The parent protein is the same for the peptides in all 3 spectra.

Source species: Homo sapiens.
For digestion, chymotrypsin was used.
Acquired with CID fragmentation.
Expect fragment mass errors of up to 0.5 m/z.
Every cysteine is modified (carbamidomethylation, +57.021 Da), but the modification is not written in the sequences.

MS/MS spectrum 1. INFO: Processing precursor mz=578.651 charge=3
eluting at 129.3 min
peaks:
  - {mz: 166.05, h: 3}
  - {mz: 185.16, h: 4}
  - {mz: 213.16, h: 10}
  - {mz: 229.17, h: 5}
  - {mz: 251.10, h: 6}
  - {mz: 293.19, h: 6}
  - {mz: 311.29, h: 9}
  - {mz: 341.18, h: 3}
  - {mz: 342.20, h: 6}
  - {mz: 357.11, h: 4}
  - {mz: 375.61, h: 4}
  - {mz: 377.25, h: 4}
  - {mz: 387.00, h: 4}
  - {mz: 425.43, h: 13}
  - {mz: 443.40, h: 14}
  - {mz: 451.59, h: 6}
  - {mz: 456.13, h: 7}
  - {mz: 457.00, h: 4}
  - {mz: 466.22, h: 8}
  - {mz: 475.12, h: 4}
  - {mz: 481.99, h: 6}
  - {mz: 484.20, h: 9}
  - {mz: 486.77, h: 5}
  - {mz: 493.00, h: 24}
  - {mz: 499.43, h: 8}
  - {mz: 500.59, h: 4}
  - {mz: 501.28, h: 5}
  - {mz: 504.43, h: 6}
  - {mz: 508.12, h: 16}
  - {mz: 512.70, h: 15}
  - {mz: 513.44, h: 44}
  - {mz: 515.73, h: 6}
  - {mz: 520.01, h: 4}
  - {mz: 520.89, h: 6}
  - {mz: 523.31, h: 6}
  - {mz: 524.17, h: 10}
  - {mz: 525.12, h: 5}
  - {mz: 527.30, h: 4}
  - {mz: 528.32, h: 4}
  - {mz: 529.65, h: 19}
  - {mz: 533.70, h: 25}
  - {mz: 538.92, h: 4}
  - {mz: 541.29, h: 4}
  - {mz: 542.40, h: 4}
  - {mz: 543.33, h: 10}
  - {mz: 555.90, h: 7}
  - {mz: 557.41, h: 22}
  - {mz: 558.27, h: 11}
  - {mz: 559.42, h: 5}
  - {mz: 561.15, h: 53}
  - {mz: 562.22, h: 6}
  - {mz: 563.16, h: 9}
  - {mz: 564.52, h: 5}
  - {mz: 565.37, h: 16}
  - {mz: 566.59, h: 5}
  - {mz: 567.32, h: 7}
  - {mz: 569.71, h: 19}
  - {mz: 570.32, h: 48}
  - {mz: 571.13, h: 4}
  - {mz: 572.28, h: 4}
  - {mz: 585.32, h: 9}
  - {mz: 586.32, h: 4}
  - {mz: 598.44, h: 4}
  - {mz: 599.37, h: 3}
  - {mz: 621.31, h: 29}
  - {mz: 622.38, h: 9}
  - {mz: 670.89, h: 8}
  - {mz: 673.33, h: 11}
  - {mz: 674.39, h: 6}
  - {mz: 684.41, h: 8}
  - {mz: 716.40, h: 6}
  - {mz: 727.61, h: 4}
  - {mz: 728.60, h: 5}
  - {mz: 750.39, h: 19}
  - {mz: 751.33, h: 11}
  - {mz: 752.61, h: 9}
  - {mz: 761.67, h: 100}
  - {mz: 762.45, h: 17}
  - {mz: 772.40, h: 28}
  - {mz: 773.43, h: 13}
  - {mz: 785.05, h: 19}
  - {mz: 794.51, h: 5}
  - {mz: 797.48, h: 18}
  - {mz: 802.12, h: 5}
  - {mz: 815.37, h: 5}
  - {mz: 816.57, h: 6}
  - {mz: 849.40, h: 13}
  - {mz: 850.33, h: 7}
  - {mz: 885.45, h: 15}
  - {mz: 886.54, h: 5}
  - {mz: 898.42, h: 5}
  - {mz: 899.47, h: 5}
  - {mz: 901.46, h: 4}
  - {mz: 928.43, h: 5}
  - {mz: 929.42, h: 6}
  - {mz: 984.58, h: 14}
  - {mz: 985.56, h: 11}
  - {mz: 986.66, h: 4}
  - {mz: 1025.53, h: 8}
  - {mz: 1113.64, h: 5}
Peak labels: {"y1": 166.05, "a2": 185.16, "b2": 213.16, "y5²⁺": 311.29, "y7²⁺": 425.43, "b8²⁺": 443.40, "b9²⁺": 493.00, "y4": 524.17, "b10²⁺": 557.41, "y5": 621.31, "y5+i": 622.38, "b6": 673.33, "b6+i": 674.39, "y6": 750.39, "y6+i": 751.33, "y13²⁺": 761.67, "b7": 772.40, "b7+i": 773.43, "b14²⁺": 785.05, "y7": 849.40, "y7+i": 850.33, "b8": 885.45, "b8+i": 886.54, "b9": 984.58, "b9+i": 985.56, "b10": 1113.64}
Best hit: VLPSFEVIVEPTEKF [high]

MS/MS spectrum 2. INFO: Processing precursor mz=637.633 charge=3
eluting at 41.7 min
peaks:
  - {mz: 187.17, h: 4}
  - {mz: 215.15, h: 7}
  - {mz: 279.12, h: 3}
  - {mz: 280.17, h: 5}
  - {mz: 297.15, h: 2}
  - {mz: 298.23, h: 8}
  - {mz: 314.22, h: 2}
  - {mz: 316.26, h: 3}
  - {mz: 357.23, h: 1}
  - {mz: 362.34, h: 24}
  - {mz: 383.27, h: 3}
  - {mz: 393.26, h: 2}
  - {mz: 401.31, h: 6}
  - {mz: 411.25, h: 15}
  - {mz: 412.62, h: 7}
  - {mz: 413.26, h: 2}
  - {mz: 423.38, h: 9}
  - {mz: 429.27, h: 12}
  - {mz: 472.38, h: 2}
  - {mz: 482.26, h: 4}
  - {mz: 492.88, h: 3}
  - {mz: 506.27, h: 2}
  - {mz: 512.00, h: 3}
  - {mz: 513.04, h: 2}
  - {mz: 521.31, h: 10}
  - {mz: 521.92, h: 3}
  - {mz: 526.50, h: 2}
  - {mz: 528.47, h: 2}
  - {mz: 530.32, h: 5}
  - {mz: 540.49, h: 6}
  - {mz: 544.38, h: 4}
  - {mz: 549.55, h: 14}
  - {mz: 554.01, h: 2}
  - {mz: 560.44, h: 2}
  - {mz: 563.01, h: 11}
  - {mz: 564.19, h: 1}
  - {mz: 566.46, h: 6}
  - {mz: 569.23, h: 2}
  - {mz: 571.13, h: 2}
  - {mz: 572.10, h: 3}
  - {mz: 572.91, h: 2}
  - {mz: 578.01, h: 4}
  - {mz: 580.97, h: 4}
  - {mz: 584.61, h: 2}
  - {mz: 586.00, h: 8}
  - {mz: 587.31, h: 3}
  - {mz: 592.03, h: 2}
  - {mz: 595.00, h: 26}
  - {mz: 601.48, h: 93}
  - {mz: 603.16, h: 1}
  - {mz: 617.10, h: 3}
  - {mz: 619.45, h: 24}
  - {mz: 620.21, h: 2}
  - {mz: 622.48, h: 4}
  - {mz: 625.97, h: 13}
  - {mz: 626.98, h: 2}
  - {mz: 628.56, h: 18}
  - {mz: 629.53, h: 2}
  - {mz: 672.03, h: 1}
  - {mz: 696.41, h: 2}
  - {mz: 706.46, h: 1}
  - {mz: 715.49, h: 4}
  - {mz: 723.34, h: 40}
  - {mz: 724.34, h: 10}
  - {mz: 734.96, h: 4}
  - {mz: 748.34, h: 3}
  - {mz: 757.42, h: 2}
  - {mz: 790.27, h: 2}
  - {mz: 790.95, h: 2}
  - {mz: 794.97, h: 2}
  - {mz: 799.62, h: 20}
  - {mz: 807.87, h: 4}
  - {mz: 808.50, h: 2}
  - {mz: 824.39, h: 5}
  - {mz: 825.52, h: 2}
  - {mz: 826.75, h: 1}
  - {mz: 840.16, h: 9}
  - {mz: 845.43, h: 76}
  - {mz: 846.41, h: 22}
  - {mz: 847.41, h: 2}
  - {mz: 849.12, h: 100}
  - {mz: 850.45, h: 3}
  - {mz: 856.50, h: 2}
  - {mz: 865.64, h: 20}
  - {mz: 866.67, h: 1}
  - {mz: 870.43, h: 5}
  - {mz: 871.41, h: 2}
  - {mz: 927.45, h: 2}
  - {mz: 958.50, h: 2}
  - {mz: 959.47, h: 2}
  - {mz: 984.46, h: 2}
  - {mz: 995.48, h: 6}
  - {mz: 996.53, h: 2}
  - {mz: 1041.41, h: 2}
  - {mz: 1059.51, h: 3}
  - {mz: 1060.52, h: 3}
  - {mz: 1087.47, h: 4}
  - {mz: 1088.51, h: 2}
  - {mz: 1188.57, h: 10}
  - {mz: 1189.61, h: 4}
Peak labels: {"a2": 187.17, "b2": 215.15, "y2-H2O": 279.12, "y2": 297.15, "b3": 314.22, "y7²⁺": 362.34, "y4": 482.26, "y9²⁺": 492.88, "y10²⁺": 521.31, "b10²⁺": 544.38, "y5": 569.23, "y11²⁺": 578.01, "b11²⁺": 595.00, "b14²⁺": 715.49, "y7": 723.34, "y7+i": 724.34, "b7": 757.42, "y15²⁺": 799.62, "b16²⁺": 807.87, "y8": 824.39, "y8+i": 825.52, "y16-H2O²⁺": 840.16, "y16²⁺": 849.12, "b17²⁺": 865.64, "b8": 870.43, "b8+i": 871.41, "b10": 1087.47, "b10+i": 1088.51, "b11": 1188.57, "b11+i": 1189.61}
Best hit: DVVEKADIGCTPGSGKDY [high]

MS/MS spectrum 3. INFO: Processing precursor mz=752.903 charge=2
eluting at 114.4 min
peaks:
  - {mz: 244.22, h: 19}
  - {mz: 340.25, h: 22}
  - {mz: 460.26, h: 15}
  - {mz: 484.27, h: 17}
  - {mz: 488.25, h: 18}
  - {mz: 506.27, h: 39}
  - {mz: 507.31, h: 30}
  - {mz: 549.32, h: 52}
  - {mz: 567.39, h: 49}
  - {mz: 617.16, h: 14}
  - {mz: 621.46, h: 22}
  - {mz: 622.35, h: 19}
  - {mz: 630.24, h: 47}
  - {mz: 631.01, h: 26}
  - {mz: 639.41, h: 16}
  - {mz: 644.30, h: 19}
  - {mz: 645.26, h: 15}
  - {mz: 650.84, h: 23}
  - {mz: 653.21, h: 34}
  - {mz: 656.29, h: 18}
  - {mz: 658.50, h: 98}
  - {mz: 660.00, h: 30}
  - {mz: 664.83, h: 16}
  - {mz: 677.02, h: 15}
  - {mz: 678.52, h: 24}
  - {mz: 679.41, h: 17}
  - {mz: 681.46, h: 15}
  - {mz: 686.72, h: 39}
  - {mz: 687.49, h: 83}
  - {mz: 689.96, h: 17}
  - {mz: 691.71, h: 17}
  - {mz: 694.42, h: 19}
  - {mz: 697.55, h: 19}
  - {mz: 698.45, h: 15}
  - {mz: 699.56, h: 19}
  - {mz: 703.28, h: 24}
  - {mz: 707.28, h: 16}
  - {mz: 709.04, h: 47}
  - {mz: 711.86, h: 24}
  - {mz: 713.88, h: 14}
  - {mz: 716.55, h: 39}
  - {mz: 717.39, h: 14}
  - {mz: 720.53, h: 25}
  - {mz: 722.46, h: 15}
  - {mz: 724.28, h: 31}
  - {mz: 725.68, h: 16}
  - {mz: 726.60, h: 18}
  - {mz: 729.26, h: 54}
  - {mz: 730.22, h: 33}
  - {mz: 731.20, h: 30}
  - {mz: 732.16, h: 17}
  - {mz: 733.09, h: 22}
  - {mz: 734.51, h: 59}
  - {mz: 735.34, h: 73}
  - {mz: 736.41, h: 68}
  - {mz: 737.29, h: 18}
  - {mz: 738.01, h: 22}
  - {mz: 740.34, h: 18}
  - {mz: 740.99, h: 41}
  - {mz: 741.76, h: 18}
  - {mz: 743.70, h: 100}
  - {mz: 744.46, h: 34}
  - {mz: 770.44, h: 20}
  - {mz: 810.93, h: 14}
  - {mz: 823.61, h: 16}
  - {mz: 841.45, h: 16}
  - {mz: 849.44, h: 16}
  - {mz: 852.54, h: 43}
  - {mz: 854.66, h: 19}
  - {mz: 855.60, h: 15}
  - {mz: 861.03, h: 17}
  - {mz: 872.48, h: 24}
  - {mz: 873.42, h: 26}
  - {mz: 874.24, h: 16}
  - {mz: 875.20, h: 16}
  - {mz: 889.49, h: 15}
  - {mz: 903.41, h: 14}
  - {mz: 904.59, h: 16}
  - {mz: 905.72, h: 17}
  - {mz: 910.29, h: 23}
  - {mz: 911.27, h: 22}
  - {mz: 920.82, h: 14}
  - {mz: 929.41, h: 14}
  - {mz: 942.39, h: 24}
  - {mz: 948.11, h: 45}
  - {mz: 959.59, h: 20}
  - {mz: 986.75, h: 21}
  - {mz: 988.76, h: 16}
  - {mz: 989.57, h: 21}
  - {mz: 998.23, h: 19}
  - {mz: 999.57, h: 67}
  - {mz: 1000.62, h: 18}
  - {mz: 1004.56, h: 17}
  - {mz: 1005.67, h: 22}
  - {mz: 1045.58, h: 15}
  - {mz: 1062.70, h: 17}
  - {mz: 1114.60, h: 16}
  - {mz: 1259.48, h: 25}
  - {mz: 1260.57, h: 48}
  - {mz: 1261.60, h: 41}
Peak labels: {"b2": 244.22, "y3": 460.26, "b4-H2O": 488.25, "b4": 506.27, "b5": 653.21, "y5": 656.29, "parent-H2O²⁺": 743.70, "b7": 849.44, "y7": 852.54, "b8-NH3": 929.41, "y8": 999.57, "y8+i": 1000.62, "b9": 1045.58, "y9": 1114.60}
Best hit: KDFDFVPPVVRW [high]

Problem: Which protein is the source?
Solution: Complement C3 (C3, P01024).